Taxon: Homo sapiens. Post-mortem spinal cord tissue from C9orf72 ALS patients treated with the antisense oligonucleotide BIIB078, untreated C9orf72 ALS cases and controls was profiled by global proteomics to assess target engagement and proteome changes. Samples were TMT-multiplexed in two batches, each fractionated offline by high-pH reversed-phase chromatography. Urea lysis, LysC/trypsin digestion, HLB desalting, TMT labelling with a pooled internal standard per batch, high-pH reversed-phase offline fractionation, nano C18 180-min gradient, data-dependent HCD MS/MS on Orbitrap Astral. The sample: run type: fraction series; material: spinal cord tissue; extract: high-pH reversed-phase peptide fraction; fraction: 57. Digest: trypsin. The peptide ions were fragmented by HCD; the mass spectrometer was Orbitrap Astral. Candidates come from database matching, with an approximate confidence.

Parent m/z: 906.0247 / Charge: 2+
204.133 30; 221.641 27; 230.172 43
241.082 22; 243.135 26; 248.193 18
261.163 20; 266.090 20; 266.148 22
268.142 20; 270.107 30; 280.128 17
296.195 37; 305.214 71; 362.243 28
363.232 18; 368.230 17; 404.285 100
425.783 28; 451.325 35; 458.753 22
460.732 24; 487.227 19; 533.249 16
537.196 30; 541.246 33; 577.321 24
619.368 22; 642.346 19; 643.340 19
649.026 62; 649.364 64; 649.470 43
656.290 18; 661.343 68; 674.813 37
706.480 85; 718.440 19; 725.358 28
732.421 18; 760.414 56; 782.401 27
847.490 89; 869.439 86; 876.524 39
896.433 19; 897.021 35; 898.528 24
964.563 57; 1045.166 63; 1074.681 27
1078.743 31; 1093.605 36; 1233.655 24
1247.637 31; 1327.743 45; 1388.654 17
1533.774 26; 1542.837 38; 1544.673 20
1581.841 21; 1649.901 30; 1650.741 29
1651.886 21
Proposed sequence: [TMTpro]-VAGSVEEEGVVK[TMTpro]
Confidence in the match: very strong
Formula: C67[13C]14H137N15[15N]4O26
Theoretical neutral mass: 1810.0333 Da
Intensity explained: 27%
Backbone bonds with an ion: 7 of 11
Residues the ladder does not order: A2-S4
Ions assigned: 305.214 = intact tag; 404.285 = b1; 451.325 = y1; 619.368 = b4; 649.470 = y3; 706.480 = y4; 718.440 = b5; 847.490 = b6; 897.021 = prec-18^2+; 964.563 = y6; 1093.605 = y7